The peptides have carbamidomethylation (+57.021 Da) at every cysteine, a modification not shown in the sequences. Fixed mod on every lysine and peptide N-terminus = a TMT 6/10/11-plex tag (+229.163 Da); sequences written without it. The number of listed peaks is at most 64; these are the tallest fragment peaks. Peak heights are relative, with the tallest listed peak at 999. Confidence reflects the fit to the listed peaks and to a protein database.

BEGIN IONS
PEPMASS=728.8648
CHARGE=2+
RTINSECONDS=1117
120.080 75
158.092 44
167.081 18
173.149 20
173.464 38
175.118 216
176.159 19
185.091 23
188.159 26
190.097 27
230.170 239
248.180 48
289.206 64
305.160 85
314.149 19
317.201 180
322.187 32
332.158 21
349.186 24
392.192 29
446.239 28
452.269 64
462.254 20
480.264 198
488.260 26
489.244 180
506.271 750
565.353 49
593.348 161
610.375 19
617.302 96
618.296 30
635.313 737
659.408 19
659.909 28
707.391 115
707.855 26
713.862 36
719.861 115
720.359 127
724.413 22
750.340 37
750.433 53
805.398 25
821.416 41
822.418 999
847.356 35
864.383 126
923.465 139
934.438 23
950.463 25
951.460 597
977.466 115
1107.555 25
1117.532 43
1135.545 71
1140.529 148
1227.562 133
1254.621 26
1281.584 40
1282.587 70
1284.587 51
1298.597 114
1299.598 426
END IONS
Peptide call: SYINDEPSFR (99%)
Modified residues: only the fixed ones | Chemical formula: C62[13C]4H98N15[15N]O21 | Precursor mass error: -3.2 ppm | Share of listed intensity explained: 79% | Bond coverage: 8 of 9 | Precursor neutral mass: 1455.715 Da | Stretches of unproven order: P7-S8
Annotation: 120.080 (imm. F), 158.092 (y1-NH3), 167.081 (int PS-H2O), 175.118 (y1), 185.091 (int PS), 230.170 (intact tag), 289.206 (a1), 305.160 (y2-NH3), 314.149 (int PSF-H2O), 317.201 (b1), 322.187 (y2), 332.158 (int PSF), 392.192 (y3-NH3), 452.269 (a2), 462.254 (b2-H2O), 480.264 (b2), 488.260 (y4-H2O), 506.271 (y4), 565.353 (a3), 593.348 (b3), 617.302 (y5-H2O), 635.313 (y5), 707.391 (b4), 719.861 (prec-H2O^2+), 720.359 (prec-NH3^2+), 750.340 (y6), 805.398 (b5-NH3), 822.418 (b5), 847.356 (y7-NH3), 864.383 (y7), 923.465 (a6), 934.438 (b6-NH3), 951.460 (b6), 977.466 (y8), 1107.555 (a8), 1117.532 (b8-H2O), 1135.545 (b8), 1140.529 (y9)

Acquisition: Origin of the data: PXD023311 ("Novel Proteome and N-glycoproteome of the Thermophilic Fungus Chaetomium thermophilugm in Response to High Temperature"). The origin of the sample is Thermochaetoides thermophila. Sample conditions: strain: CGMCC 3.17990; material: mycelium; medium: CCM medium; time: 3 days growth; temperature: 30, 50 and 55 °C mixed in one TMT set; fraction: 10. Enzyme: trypsin. Run on Q Exactive Plus, fragmented with HCD.